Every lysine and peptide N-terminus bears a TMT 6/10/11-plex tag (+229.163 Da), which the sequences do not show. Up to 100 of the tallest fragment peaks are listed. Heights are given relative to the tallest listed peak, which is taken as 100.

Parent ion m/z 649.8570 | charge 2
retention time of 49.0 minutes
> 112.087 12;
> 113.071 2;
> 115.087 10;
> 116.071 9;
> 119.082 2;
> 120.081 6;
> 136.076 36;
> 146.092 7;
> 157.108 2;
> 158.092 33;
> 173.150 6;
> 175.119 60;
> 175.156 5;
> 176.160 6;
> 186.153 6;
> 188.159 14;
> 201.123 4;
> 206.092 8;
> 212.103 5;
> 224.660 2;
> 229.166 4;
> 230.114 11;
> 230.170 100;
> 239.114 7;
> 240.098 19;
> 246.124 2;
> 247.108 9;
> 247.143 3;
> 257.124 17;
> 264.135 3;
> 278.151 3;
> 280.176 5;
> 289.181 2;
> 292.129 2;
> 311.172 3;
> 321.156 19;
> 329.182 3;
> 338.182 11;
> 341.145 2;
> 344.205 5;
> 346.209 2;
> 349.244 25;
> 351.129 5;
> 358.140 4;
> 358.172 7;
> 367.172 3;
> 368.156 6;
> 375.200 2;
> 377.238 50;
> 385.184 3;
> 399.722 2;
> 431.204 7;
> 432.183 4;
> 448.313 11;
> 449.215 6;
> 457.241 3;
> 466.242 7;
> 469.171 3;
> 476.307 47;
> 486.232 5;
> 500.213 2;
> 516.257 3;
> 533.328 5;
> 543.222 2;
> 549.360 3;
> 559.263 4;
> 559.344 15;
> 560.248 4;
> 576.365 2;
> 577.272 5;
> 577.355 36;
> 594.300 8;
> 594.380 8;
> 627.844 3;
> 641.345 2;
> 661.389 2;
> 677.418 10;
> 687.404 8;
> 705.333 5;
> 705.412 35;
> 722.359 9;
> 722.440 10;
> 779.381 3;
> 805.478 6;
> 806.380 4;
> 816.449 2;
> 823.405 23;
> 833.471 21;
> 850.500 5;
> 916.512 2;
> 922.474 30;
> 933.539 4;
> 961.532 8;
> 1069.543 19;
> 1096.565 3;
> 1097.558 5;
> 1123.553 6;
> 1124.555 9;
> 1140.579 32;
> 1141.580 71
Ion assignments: 230.170: cleaved tag, 175.119: y1, 377.238: b1, 476.307: b2, 136.076: Y immonium, 577.355: b3, 705.412: b4, 158.092: y1-NH3, 922.474: y7, 349.244: a1, 823.405: y6, 833.471: b5, 321.156: y2-NH3, 257.124: int QQ, 559.344: b3-H2O, 112.087: R-NH3 immonium, 230.114: int TQ, 338.182: y2, 448.313: a2, 677.418: a4, 722.359: y5, 594.300: y4, 961.532: b6, 687.404: b4-H2O, 358.172: int TQQ, 466.242: y3, 805.478: a5, 449.215: y3-NH3, 120.081: F immonium, 212.103: int TQ-H2O, 705.333: y5-NH3, 577.272: y4-NH3, 486.232: int TQQQ, 933.539: a6, 201.123: int VT, 806.380: y6-NH3, 311.172: int VTQ-H2O, 457.241: int VTQQ, 329.182: int VTQ, 549.360: a3, 385.184: int QQQ, 264.135: int QY-CO, 292.129: int QY, 157.108: y1-H2O, 641.345: precursor-NH3++, 816.449: b5-NH3
First choice: FVTQQQYR
Match confidence: near certain
Modifications: only the fixed ones
Calculated monoisotopic mass: 1297.6982 Da
Mass error: +1.0 ppm
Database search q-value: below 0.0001
From protein: E3 SUMO-protein ligase ZNF451 (ZNF451, Q9Y4E5)
Residues: 221-228
Species: Homo sapiens
Observed mass: 1297.699 Da
Residues whose order the peaks leave open: none

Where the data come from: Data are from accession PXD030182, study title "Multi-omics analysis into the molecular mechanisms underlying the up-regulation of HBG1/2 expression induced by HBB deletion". The sample under study is from Homo sapiens. Sample conditions: strain: HUDEP2; material: cells; mixed conditions: wild type and HBB knockout. Enzyme used for proteolysis: trypsin. MS2 spectra: HCD, acquired on LTQ Orbitrap.